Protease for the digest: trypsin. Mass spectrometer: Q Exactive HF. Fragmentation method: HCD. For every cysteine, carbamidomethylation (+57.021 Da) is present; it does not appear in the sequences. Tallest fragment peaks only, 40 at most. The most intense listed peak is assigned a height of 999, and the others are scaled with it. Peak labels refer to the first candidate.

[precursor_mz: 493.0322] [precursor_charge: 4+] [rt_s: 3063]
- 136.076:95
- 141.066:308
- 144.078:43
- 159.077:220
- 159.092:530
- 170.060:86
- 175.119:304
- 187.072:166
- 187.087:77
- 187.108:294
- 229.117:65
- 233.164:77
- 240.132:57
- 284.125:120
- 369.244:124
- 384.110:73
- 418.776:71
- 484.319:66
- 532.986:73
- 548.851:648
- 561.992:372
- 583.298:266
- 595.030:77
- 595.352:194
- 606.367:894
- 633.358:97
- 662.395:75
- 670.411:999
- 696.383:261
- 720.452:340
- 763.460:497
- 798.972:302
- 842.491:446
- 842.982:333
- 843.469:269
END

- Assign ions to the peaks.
    670.41 y_11^2
  606.37 y_10^2
  548.85 y_9^2
  159.09 W immonium
  763.46 y_12^2
  842.49 y_14^2
  561.99 y_14^3
  720.45 y_6-17
  175.12 y_1
  798.97 y_13^2
  187.11 internal VS
  159.08 a_2
  187.07 b_2
  369.24 y_6^2
  633.36 y_16^3
  532.99 y_13^3
  418.78 y_7^2
  484.32 y_4
  229.12 internal DL

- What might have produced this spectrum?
  1) ADVSAWKDLFVPRPVLR (0.99)

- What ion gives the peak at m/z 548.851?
  That's y_9^2 at m/z 548.851, in other words the last 9 residues (LFVPRPVLR), charge 2+.

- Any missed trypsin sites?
  The count is 1, after K7.

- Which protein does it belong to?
  ATP-dependent RNA helicase DDX24 (DDX24, Q9GZR7), residues 189 to 205.

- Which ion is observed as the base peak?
  The peak at m/z 670.411 belongs to y_11^2, i.e. the last 11 residues (KDLFVPRPVLR), charge 2+.